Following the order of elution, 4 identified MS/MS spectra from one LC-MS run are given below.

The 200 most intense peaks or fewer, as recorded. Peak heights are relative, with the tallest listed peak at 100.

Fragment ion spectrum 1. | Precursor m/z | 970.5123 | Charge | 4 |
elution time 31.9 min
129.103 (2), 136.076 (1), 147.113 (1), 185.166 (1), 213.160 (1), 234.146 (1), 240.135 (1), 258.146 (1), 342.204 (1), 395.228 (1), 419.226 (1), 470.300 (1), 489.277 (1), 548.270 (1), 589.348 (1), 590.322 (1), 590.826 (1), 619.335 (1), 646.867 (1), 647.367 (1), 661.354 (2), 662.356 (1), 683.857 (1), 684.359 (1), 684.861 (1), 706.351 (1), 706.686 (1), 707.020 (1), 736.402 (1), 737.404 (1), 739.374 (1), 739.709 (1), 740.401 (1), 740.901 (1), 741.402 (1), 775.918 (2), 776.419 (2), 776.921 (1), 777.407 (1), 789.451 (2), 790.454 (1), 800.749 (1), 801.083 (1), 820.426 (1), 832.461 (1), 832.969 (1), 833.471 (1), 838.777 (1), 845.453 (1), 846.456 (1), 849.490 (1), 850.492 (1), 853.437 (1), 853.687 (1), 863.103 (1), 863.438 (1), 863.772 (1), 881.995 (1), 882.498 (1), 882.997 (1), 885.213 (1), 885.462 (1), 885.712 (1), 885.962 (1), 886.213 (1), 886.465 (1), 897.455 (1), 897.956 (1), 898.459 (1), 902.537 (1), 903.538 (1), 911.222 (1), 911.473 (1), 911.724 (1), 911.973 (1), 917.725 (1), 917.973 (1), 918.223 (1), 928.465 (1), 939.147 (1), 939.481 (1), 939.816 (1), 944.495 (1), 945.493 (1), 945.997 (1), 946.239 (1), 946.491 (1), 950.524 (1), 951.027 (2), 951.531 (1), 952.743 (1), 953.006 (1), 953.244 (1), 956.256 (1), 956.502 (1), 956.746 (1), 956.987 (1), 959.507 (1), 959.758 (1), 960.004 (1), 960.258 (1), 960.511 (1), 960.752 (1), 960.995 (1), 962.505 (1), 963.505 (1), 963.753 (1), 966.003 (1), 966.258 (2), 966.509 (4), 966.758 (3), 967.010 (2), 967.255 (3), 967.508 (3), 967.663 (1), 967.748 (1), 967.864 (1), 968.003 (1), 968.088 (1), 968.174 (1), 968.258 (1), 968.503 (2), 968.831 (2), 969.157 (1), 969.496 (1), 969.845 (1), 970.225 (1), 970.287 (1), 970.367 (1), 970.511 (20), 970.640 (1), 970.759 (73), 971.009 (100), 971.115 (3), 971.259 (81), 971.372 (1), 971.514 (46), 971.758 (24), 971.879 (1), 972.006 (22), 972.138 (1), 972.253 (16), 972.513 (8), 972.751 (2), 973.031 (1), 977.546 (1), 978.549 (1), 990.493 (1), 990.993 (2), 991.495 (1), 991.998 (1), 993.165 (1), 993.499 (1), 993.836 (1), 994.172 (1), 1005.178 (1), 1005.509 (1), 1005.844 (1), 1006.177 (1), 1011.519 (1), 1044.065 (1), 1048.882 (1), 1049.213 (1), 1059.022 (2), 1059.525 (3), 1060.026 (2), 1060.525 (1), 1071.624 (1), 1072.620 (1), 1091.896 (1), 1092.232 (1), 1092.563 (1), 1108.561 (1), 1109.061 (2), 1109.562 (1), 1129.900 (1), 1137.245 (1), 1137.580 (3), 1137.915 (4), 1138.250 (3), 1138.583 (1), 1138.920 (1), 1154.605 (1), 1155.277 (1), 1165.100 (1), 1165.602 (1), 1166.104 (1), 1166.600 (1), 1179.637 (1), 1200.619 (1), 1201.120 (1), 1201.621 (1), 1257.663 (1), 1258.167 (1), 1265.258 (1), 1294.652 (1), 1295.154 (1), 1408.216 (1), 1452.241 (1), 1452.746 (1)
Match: VLEKHEIQPYEIALVHWENEELNYIKIEGQSK
Assignment confidence: 99%
Chemical formula: C177H272N44O54; Protein: Required for meiotic nuclear division protein 1 homolog (RMND1, Q9NWS8); Taxon: Homo sapiens
Peak identities: 129.103 = y1-H2O; 136.076 = Imm-Y; 147.113 = y1; 185.166 = a2; 213.160 = b2; 234.146 = y2; 240.135 = int EK-H2O; 258.146 = int EK; 342.204 = b3; 395.228 = y7^2; 419.226 = y4; 470.300 = b4; 489.277 = b8^2; 548.270 = y5; 589.348 = b5-H2O; 590.322 = y10^2; 590.826 = y10^2 13C; 619.335 = b10^2; 646.867 = y11^2; 647.367 = y11^2 13C; 661.354 = y6; 662.356 = y6 13C; 683.857 = b11^2; 684.359 = b11^2 13C; 684.861 = b11^2 13C2; 706.351 = y17^3; 706.686 = y17^3 13C; 707.020 = y17^3 13C2; 736.402 = b6; 737.404 = b6 13C; 739.374 = y18^3; 739.709 = y18^3 13C; 740.401 = b12^2; 740.901 = b12^2 13C; 741.402 = b12^2 13C2; 775.918 = b13^2; 776.419 = b13^2 13C; 776.921 = b13^2 13C2; 789.451 = y7; 790.454 = y7 13C; 800.749 = y20^3; 801.083 = y20^3 13C; 832.461 = b14^2; 832.969 = b14^2 13C; 833.471 = b14^2 13C2; 849.490 = b7; 850.492 = b7 13C; 863.103 = b21^3; 863.438 = b21^3 13C; 863.772 = b21^3 13C2; 881.995 = b15^2; 882.498 = b15^2 13C; 882.997 = b15^2 13C2; 885.213 = y29^4; 885.462 = y29^4 13C; 885.712 = y29^4 13C2; 885.962 = y29^4 13C3; 897.455 = y15^2; 897.956 = y15^2 13C; 898.459 = y15^2 13C2; 902.537 = y8; 903.538 = y8 13C; 950.524 = b16^2; 951.027 = b16^2 13C; 951.531 = b16^2 13C2; 966.003 = precursor-H2O^4; 966.258 = precursor-NH3^4; 966.509 = precursor-NH3^4 13C; 966.758 = precursor-NH3^4 13C2; 967.010 = precursor-NH3^4 13C3; 970.511 = precursor^4; 970.759 = precursor^4 13C; 971.009 = precursor^4 13C2; 971.259 = precursor^4 13C3; 977.546 = b8; 978.549 = b8 13C; 990.493 = y16^2; 990.993 = y16^2 13C; 991.495 = y16^2 13C2; 991.998 = y16^2 13C3; 993.165 = b24^3; 993.499 = b24^3 13C; 993.836 = b24^3 13C2; 994.172 = b24^3 13C3; 1059.022 = y17^2; 1059.525 = y17^2 13C; 1060.026 = y17^2 13C2; 1060.525 = y17^2 13C3; 1108.561 = y18^2; 1109.061 = y18^2 13C; 1109.562 = y18^2 13C2; 1137.245 = y28^3; 1137.580 = y28^3 13C; 1137.915 = y28^3 13C2; 1138.250 = y28^3 13C3; 1165.100 = b19^2; 1165.602 = b19^2 13C; 1166.104 = b19^2 13C2; 1166.600 = b19^2 13C3; 1179.637 = y10; 1200.619 = y20^2; 1201.120 = y20^2 13C; 1201.621 = y20^2 13C2

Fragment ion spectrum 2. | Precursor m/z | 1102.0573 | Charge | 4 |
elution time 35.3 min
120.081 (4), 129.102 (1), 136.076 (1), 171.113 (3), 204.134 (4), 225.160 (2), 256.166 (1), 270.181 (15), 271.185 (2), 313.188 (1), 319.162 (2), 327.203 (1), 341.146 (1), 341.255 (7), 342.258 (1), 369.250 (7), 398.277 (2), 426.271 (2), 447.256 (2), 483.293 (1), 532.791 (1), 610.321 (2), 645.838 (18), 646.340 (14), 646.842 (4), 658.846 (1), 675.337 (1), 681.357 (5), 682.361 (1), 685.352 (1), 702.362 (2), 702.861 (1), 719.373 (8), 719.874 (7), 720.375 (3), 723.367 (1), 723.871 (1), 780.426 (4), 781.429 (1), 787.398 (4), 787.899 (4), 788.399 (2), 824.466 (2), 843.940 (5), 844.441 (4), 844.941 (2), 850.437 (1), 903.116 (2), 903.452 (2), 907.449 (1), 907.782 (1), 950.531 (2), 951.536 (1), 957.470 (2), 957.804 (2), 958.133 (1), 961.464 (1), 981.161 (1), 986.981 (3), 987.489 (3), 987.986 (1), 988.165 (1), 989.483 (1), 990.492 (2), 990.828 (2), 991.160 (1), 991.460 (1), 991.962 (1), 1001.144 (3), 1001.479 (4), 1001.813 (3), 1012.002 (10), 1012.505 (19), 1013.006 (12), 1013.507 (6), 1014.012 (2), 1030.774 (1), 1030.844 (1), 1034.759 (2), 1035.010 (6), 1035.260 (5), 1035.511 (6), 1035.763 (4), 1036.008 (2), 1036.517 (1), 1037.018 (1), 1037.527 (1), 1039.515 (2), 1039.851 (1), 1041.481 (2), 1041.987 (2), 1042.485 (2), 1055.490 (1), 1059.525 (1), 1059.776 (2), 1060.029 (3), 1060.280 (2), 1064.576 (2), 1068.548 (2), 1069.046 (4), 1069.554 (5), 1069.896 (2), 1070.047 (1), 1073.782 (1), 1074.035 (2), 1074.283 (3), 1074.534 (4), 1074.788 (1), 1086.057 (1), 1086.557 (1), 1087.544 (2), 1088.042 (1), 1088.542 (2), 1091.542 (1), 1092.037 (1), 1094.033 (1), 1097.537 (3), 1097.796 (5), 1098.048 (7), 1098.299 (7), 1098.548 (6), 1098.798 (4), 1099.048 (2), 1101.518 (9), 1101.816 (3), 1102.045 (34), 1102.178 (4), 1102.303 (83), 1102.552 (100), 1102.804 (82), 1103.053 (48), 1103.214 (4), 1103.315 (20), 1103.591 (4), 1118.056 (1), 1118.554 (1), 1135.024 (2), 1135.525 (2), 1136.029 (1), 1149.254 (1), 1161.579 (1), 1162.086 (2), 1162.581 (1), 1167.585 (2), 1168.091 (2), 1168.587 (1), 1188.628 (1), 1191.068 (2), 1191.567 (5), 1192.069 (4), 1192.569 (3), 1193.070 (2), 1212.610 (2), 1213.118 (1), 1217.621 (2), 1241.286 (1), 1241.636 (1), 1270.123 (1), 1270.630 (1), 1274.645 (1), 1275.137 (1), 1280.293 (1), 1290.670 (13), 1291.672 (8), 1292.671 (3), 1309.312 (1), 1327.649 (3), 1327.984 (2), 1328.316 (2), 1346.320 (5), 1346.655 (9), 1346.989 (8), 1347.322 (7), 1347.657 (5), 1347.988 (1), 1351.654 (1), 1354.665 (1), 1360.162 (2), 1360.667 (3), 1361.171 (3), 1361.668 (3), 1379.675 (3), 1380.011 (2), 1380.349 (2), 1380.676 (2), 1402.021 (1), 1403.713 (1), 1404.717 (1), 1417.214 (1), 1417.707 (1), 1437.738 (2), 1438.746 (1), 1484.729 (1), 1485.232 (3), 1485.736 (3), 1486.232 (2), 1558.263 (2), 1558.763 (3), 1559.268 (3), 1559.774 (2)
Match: IGVVGGSDFEKVQEQLGNDVVEKYDYVFPENGLVAYKDGK
Assignment confidence: 99%
Chemical formula: C199H302N48O65; Protein: Phosphomannomutase 2 (PMM2, O15305); Taxon: Homo sapiens
Peak identities: 120.081 = Imm-F; 129.102 = y1-H2O; 136.076 = Imm-Y; 171.113 = b2; 204.134 = y2; 256.166 = int GVV; 270.181 = b3; 271.185 = b3 13C; 313.188 = int GVVG; 319.162 = y3; 341.146 = int PEN; 341.255 = a4; 342.258 = a4 13C; 369.250 = b4; 398.277 = a5; 426.271 = b5; 447.256 = y4; 483.293 = b6; 532.791 = y10^2; 610.321 = y5; 645.838 = y12^2; 646.340 = y12^2 13C; 646.842 = y12^2 13C2; 658.846 = b13^2; 681.357 = y6; 682.361 = y6 13C; 685.352 = b8; 719.373 = y13^2; 719.874 = y13^2 13C; 720.375 = y13^2 13C2; 723.367 = b14^2; 723.871 = b14^2 13C; 780.426 = y7; 781.429 = y7 13C; 787.398 = b15^2; 787.899 = b15^2 13C; 788.399 = b15^2 13C2; 843.940 = b16^2; 844.441 = b16^2 13C; 844.941 = b16^2 13C2; 850.437 = y15^2; 950.531 = y9; 951.536 = y9 13C; 961.464 = b10; 986.981 = b19^2; 987.489 = b19^2 13C; 987.986 = b19^2 13C2; 989.483 = y17^2; 1034.759 = y37^4; 1035.010 = y37^4 13C; 1035.260 = y37^4 13C2; 1035.511 = y37^4 13C3; 1059.525 = y38^4; 1059.776 = y38^4 13C; 1060.029 = y38^4 13C2; 1060.280 = y38^4 13C3; 1064.576 = y10; 1073.782 = y39^4; 1074.035 = y39^4 13C; 1074.283 = y39^4 13C2; 1074.534 = y39^4 13C3; 1086.057 = b21^2; 1086.557 = b21^2 13C; 1097.796 = precursor-NH3^4; 1098.048 = precursor-NH3^4 13C; 1098.299 = precursor-NH3^4 13C2; 1098.548 = precursor-NH3^4 13C3; 1118.056 = y19^2; 1118.554 = y19^2 13C; 1167.585 = y20^2; 1168.091 = y20^2 13C; 1168.587 = y20^2 13C2; 1188.628 = b12; 1274.645 = y22^2; 1275.137 = y22^2 13C; 1290.670 = y12; 1291.672 = y12 13C; 1292.671 = y12 13C2; 1346.320 = y36^3; 1346.655 = y36^3 13C; 1346.989 = y36^3 13C2; 1347.322 = y36^3 13C3; 1351.654 = y24-NH3^2; 1360.162 = y24^2; 1360.667 = y24^2 13C; 1361.171 = y24^2 13C2; 1361.668 = y24^2 13C3; 1437.738 = y13; 1438.746 = y13 13C; 1484.729 = b27^2; 1485.232 = b27^2 13C; 1485.736 = b27^2 13C2; 1486.232 = b27^2 13C3; 1558.263 = b28^2; 1558.763 = b28^2 13C; 1559.268 = b28^2 13C2; 1559.774 = b28^2 13C3

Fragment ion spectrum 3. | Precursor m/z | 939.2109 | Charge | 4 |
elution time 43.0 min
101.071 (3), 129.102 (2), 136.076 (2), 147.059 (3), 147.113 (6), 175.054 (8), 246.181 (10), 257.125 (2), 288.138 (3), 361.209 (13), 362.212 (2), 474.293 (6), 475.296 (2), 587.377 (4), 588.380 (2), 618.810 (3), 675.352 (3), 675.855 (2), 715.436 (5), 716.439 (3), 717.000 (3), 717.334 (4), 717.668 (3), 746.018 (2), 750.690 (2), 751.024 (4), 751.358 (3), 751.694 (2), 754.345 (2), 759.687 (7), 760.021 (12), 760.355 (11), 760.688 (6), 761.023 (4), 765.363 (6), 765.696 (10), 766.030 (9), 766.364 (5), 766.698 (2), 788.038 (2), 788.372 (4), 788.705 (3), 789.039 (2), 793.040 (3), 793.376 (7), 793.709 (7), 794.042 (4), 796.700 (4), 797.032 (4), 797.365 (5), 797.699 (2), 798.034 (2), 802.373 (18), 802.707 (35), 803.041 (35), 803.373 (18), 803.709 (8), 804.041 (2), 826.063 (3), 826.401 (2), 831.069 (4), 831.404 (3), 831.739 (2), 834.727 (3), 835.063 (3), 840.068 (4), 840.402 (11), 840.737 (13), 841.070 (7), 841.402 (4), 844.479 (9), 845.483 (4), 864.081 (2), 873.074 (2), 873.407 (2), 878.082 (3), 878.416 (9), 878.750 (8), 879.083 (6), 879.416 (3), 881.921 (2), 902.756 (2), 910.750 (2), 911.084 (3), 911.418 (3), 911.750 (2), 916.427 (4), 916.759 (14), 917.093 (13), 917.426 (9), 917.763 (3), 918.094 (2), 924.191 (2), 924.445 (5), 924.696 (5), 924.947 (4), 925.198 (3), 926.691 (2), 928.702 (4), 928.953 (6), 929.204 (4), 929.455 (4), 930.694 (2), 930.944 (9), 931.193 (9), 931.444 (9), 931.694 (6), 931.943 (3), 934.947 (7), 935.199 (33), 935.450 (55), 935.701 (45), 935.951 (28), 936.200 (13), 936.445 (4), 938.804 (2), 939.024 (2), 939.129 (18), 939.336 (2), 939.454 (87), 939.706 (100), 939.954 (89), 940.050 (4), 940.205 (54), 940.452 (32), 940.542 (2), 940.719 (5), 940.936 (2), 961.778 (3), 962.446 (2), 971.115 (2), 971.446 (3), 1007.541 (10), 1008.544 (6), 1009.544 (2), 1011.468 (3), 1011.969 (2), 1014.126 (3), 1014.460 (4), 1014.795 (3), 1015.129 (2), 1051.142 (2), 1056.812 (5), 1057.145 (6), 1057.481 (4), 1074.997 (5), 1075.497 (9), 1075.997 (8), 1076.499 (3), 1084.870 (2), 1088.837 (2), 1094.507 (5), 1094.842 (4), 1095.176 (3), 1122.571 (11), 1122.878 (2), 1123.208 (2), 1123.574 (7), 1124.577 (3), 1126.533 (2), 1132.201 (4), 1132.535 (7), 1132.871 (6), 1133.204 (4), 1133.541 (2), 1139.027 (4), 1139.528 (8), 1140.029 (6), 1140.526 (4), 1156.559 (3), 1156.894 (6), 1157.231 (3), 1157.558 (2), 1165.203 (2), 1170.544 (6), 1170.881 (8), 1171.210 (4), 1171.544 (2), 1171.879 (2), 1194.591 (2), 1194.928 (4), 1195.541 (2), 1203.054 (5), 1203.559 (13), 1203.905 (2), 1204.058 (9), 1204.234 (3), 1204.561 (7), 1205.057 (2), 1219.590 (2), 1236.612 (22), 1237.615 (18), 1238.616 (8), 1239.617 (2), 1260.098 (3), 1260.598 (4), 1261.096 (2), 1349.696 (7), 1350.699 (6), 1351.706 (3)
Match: (carb)-MLTDKEREMAEIRDQMQQQLNDYEQLLDVK
Assignment confidence: 99%
Chemical formula: C156H257N45O56S3; Protein: Lamin-B1 (LMNB1, P20700); Taxon: Homo sapiens
Peak identities: 101.071 = Imm-Q; 129.102 = y1-H2O; 136.076 = Imm-Y; 147.059 = a1; 147.113 = y1; 175.054 = b1; 246.181 = y2; 288.138 = b2; 361.209 = y3; 362.212 = y3 13C; 474.293 = y4; 475.296 = y4 13C; 587.377 = y5; 588.380 = y5 13C; 618.810 = y10^2; 675.352 = y11^2; 675.855 = y11^2 13C; 715.436 = y6; 716.439 = y6 13C; 717.000 = b17^3; 717.334 = b17^3 13C; 717.668 = b17^3 13C2; 759.687 = b18^3; 760.021 = b18^3 13C; 760.355 = b18^3 13C2; 760.688 = b18^3 13C3; 802.373 = b19^3; 802.707 = b19^3 13C; 803.041 = b19^3 13C2; 803.373 = b19^3 13C3; 840.068 = b20^3; 840.402 = b20^3 13C; 840.737 = b20^3 13C2; 841.070 = b20^3 13C3; 844.479 = y7; 845.483 = y7 13C; 878.082 = b21^3; 878.416 = b21^3 13C; 878.750 = b21^3 13C2; 879.083 = b21^3 13C3; 916.427 = b22^3; 924.445 = y15-NH3^2; 924.947 = y15-NH3^2 13C; 934.947 = precursor-NH3^4; 1007.541 = y8; 1008.544 = y8 13C; 1009.544 = y8 13C2; 1074.997 = b17^2; 1075.497 = b17^2 13C; 1075.997 = b17^2 13C2; 1076.499 = b17^2 13C3; 1122.571 = y9; 1123.574 = y9 13C; 1124.577 = y9 13C2; 1139.027 = b18^2; 1139.528 = b18^2 13C; 1140.029 = b18^2 13C2; 1140.526 = b18^2 13C3; 1203.054 = b19^2; 1203.559 = b19^2 13C; 1204.058 = b19^2 13C2; 1204.561 = b19^2 13C3; 1219.590 = y10-NH3; 1236.612 = y10; 1237.615 = y10 13C; 1238.616 = y10 13C2; 1239.617 = y10 13C3; 1349.696 = y11; 1350.699 = y11 13C; 1351.706 = y11 13C2

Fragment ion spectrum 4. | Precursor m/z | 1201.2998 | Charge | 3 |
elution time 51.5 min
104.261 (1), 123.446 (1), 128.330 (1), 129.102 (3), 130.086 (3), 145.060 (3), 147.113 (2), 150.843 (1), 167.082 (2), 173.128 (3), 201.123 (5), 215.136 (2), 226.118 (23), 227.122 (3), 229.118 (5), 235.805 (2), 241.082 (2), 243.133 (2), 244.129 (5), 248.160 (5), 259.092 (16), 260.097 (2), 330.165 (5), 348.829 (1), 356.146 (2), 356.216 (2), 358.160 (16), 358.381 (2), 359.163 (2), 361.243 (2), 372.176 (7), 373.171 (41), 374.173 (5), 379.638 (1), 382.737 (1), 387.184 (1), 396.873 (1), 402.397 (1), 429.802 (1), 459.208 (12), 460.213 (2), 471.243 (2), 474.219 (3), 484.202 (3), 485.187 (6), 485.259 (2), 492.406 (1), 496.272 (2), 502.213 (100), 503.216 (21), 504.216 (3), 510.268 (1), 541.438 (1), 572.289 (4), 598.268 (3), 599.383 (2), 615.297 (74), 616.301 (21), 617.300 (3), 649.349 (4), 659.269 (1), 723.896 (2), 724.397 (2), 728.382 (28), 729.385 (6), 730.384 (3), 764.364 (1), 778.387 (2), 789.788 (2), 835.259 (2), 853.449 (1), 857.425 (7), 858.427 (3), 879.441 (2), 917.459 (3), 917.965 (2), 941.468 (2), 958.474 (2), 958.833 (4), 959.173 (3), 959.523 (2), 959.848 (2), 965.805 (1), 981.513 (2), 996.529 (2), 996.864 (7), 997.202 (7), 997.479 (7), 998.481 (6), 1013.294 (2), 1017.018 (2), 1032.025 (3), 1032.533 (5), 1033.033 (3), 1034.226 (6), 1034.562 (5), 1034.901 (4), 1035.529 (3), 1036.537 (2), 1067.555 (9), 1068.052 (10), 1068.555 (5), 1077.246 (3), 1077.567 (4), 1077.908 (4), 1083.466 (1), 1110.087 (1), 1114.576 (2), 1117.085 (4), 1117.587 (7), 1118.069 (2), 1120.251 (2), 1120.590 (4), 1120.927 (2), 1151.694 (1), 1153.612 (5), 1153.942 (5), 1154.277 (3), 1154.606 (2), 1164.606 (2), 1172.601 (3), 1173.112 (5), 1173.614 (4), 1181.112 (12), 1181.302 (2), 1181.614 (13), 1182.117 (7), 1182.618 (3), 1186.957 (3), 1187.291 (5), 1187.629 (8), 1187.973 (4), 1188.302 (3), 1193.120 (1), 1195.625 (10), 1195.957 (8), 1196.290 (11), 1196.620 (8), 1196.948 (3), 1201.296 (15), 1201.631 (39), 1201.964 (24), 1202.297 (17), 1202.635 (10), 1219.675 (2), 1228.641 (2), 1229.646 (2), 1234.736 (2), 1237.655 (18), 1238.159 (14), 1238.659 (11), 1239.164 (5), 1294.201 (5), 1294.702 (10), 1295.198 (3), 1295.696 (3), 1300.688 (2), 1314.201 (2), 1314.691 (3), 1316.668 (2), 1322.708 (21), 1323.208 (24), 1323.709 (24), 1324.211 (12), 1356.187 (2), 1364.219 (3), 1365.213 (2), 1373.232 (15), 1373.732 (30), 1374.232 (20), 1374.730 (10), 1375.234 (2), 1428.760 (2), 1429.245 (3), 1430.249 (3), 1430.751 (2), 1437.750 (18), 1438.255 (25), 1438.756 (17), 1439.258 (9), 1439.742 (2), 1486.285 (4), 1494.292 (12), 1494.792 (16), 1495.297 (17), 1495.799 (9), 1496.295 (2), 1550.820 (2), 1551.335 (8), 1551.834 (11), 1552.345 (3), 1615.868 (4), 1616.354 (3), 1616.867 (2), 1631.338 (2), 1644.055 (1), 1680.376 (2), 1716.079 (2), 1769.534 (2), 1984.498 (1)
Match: (carb)-TVEELLETGLIQVATKEEELNAIRTENSSLTK
Assignment confidence: 99%
Chemical formula: C153H261N41O58; Protein: Kinectin (KTN1, Q86UP2); Taxon: Homo sapiens
Peak identities: 129.102 = y1-H2O; 130.086 = y1-NH3; 145.060 = b1; 147.113 = y1; 173.128 = int SL-CO; 201.123 = int SL; 215.136 = int LT; 226.118 = b2-H2O; 227.122 = b2-H2O 13C; 229.118 = int VE; 241.082 = int EE-H2O; 243.133 = int EL; 244.129 = b2; 248.160 = y2; 259.092 = int EE; 260.097 = int EE 13C; 356.216 = int ELL; 358.160 = int VEE; 359.163 = int VEE 13C; 361.243 = y3; 372.176 = int EEL; 373.171 = b3; 374.173 = b3 13C; 387.184 = int KEE; 471.243 = int VEEL; 474.219 = a4; 484.202 = b4-H2O; 485.259 = int EELL; 502.213 = b4; 503.216 = b4 13C; 504.216 = b4 13C2; 615.297 = b5; 616.301 = b5 13C; 617.300 = b5 13C2; 649.349 = y6; 723.896 = y13^2; 724.397 = y13^2 13C; 728.382 = b6; 729.385 = b6 13C; 730.384 = b6 13C2; 778.387 = y7; 857.425 = b7; 858.427 = b7 13C; 879.441 = y8; 917.459 = y16^2; 917.965 = y16^2 13C; 958.474 = b8; 981.513 = y17^2; 997.479 = b9-H2O; 998.481 = b9-H2O 13C; 1032.025 = y18^2; 1032.533 = y18^2 13C; 1033.033 = y18^2 13C2; 1035.529 = y9; 1036.537 = y9 13C; 1067.555 = y19^2; 1068.052 = y19^2 13C; 1068.555 = y19^2 13C2; 1077.246 = y29^3; 1117.085 = y20^2; 1117.587 = y20^2 13C; 1120.251 = y30^3; 1120.590 = y30^3 13C; 1120.927 = y30^3 13C2; 1172.601 = y21-NH3^2; 1173.112 = y21-NH3^2 13C; 1173.614 = y21-NH3^2 13C2; 1181.112 = y21^2; 1181.614 = y21^2 13C; 1182.117 = y21^2 13C2; 1182.618 = y21^2 13C3; 1195.625 = precursor-NH3^3; 1195.957 = precursor-NH3^3 13C; 1196.290 = precursor-NH3^3 13C2; 1196.620 = precursor-NH3^3 13C3; 1201.296 = precursor^3; 1201.631 = precursor^3 13C; 1201.964 = precursor^3 13C2; 1202.297 = precursor^3 13C3; 1219.675 = y11; 1228.641 = y22-H2O^2; 1237.655 = y22^2; 1238.159 = y22^2 13C; 1238.659 = y22^2 13C2; 1239.164 = y22^2 13C3; 1294.201 = y23^2; 1294.702 = y23^2 13C; 1295.198 = y23^2 13C2; 1295.696 = y23^2 13C3; 1314.201 = y24-NH3^2; 1316.668 = y12-NH3; 1322.708 = y24^2; 1323.208 = y24^2 13C; 1323.709 = y24^2 13C2; 1324.211 = y24^2 13C3; 1364.219 = y25-H2O^2; 1373.232 = y25^2; 1373.732 = y25^2 13C; 1374.232 = y25^2 13C2; 1374.730 = y25^2 13C3; 1428.760 = y13-H2O; 1429.245 = y26-NH3^2; 1437.750 = y26^2; 1438.255 = y26^2 13C; 1438.756 = y26^2 13C2; 1439.258 = y26^2 13C3; 1494.292 = y27^2; 1494.792 = y27^2 13C; 1495.297 = y27^2 13C2; 1495.799 = y27^2 13C3; 1550.820 = y28^2

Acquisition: The sample derives from Homo sapiens. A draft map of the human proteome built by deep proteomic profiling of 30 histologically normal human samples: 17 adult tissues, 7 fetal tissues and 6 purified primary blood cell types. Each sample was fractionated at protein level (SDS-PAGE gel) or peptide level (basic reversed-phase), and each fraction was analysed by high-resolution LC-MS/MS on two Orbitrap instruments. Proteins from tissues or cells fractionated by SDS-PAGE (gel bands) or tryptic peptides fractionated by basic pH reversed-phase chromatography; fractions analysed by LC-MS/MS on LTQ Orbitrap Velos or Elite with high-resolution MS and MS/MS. Conditions of this sample: clinical group: histologically normal; time: fetal; material: ovary; extract: basic reversed-phase peptide fractionation; method: basic reversed-phase fractionation, LTQ Orbitrap Velos; fraction: 18. Peptides were produced with trypsin as the protease. These are HCD spectra.